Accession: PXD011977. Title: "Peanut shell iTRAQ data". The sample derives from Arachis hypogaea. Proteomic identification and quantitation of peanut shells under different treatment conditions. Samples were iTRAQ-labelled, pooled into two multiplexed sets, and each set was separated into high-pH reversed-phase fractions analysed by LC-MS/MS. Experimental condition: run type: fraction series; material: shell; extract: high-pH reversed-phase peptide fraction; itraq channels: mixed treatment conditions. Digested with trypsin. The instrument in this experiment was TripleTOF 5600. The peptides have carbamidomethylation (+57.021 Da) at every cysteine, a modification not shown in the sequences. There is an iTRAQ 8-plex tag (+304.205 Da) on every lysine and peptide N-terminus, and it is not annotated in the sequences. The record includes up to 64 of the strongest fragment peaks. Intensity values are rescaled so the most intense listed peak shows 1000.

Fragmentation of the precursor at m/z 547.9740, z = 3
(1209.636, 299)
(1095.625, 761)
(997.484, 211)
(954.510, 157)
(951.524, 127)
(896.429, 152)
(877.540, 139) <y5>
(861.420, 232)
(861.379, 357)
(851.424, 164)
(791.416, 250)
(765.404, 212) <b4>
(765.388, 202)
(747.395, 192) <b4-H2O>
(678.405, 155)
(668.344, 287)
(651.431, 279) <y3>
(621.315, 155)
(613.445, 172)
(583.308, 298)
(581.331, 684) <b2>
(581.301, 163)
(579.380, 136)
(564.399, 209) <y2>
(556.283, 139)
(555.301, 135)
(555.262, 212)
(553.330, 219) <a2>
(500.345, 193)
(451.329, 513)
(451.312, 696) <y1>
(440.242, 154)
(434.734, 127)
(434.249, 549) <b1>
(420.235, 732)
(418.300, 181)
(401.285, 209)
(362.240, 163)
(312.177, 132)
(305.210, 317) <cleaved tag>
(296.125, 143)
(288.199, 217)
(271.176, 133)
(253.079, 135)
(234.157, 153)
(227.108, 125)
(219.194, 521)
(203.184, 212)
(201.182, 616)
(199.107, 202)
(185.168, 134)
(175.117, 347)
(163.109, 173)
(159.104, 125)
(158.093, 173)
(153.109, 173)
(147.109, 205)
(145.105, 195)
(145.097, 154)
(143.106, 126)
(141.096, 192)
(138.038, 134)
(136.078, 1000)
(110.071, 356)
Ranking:
1. EFPSPESLK [firm, 99%]
Elemental formula: C61[13C]14H120N16[15N]2O22; Theoretical neutral mass: 1640.9235 Da; Precursor error: -14.2 ppm; Share of listed intensity explained: 21%; Cleavages seen: 6 of 8; Order not shown by the fragments: P3-S4, P5-E6